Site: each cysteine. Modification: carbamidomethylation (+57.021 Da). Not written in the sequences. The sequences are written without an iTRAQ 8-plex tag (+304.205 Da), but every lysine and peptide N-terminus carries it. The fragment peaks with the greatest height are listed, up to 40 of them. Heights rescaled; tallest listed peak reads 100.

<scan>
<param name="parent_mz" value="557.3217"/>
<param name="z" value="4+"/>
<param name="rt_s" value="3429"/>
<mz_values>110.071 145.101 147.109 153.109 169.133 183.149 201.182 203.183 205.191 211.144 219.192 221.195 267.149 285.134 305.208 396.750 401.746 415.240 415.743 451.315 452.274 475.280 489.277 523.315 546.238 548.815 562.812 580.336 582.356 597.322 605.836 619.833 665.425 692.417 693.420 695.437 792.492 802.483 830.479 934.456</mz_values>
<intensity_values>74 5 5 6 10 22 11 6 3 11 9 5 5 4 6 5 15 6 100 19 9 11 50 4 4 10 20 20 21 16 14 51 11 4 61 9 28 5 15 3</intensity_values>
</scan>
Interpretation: FAGLHFFNPVPLMK
How sure: very high
Modified residues: only the fixed ones
Chemical formula: C94[13C]14H164N24[15N]2O22S
Theoretical neutral mass: 2225.2645 Da
Precursor error: -3.0 ppm
Matched intensity: 78%
Bonds covered: 12 of 13
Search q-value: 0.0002
Measured neutral mass: 2225.258 Da
Order not shown by the fragments: P9-V10
Labelled peaks: 451.315 = y(1) | 582.356 = y(2) | 695.437 = y(3) | 792.492 = y(4) | 396.750 = y(4)^2 | 452.274 = b(1) | 523.315 = b(2) | 580.336 = b(3) | 693.420 = b(4) | 830.479 = b(5) | 415.743 = b(5)^2 | 489.277 = b(6)^2 | 562.812 = b(7)^2 | 619.833 = b(8)^2 | 665.425 = a(4) | 802.483 = a(5) | 183.149 = internal PL-CO | 211.144 = internal PL | 285.134 = internal HF | 110.071 = immonium H

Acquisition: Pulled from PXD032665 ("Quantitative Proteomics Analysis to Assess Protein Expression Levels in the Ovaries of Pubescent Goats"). Species: Capra hircus. Sample details: strain: Anhui white goat; material: ovary; itraq mix: prepubertal and pubertal ovaries. The peptides result from digestion with trypsin. Analysis was carried out on Q Exactive HF.